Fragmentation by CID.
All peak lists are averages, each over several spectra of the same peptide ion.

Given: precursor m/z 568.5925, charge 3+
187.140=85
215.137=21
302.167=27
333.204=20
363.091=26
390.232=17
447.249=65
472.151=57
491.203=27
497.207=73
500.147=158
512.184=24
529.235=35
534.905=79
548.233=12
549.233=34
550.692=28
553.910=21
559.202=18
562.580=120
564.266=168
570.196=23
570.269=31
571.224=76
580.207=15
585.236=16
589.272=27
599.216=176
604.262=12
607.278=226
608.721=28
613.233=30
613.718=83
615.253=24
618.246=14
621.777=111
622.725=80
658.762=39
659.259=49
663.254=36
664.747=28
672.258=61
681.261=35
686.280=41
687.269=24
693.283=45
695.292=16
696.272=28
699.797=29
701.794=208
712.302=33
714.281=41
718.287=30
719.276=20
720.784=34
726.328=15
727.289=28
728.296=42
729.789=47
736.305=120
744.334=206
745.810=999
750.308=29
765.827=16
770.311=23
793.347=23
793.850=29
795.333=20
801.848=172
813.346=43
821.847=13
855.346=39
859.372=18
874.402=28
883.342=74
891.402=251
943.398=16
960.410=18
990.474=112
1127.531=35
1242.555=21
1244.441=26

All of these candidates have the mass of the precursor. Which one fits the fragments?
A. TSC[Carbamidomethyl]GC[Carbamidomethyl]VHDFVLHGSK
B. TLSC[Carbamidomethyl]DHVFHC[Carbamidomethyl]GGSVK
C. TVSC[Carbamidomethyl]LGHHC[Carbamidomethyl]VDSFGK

(B)
Ion types: b and y; matched: 1 for A, 21 for B and 1 for C.

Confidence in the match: 0.99
Peaks accounted for: [(187.140, "a2"), (215.137, "b2"), (302.167, "b3"), (333.204, "y3"), (363.091, "internal SC[Carbamidomethyl]D"), (390.232, "y4"), (447.249, "y5"), (497.207, "y13^3"), (500.147, "internal SC[Carbamidomethyl]DH"), (512.184, "internal C[Carbamidomethyl]DHV"), (534.905, "y14^3"), (549.233, "b9^2"), (559.202, "b5-H2O"), (562.580, "prec-H2O^3"), (564.266, "y10^2"), (589.272, "y6-H2O"), (607.278, "y6"), (621.777, "y11^2"), (686.280, "b12^2"), (693.283, "y12-NH3^2"), (696.272, "b6-H2O"), (701.794, "y12^2"), (714.281, "b6"), (720.784, "b13-H2O^2"), (726.328, "y7-H2O"), (729.789, "b13^2"), (736.305, "y13-H2O^2"), (744.334, "y7"), (770.311, "b14-H2O^2"), (793.347, "y14-NH3^2"), (793.850, "y14-NH3^2 13C"), (795.333, "b7-H2O"), (801.848, "y14^2"), (813.346, "b7"), (891.402, "y8"), (960.410, "b8"), (990.474, "y9"), (1127.531, "y10"), (1242.555, "y11")]